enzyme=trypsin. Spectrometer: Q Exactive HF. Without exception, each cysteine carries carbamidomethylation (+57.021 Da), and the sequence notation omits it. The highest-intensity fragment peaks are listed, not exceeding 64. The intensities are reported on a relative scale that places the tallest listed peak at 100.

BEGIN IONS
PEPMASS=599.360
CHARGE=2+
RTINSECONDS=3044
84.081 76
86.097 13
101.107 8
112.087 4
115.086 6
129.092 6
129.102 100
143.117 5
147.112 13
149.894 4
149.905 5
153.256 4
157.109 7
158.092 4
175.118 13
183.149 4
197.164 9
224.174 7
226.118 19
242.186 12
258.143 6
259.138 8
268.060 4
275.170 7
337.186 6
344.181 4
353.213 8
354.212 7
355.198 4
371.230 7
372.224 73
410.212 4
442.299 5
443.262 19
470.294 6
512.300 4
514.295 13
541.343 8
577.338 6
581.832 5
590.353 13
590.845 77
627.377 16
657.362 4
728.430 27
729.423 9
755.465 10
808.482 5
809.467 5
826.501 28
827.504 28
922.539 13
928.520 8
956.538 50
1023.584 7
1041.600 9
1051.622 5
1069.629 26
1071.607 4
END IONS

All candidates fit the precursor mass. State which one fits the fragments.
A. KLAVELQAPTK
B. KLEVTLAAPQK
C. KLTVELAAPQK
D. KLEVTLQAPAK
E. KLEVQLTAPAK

Answer: B

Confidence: probable, 90%
Interpreted peaks: [(147.112, "y1"), (275.170, "y2"), (372.224, "y3"), (443.262, "y4"), (514.295, "y5"), (627.377, "y6"), (728.430, "y7"), (827.504, "y8"), (956.538, "y9"), (1069.629, "y10"), (242.186, "b2"), (371.230, "b3"), (470.294, "b4"), (755.465, "b7"), (826.501, "b8"), (1051.622, "b10"), (129.102, "y1-H2O"), (258.143, "y2-NH3"), (354.212, "y3-H2O"), (355.198, "y3-NH3"), (224.174, "b2-H2O"), (353.213, "b3-H2O"), (808.482, "b8-H2O"), (809.467, "b8-NH3"), (101.107, "a1"), (442.299, "a4"), (590.353, "p-H2O^2+"), (590.845, "p-NH3^2+"), (226.118, "internal-PQ"), (84.081, "imm(K-NH3)"), (86.097, "imm(L/I)")]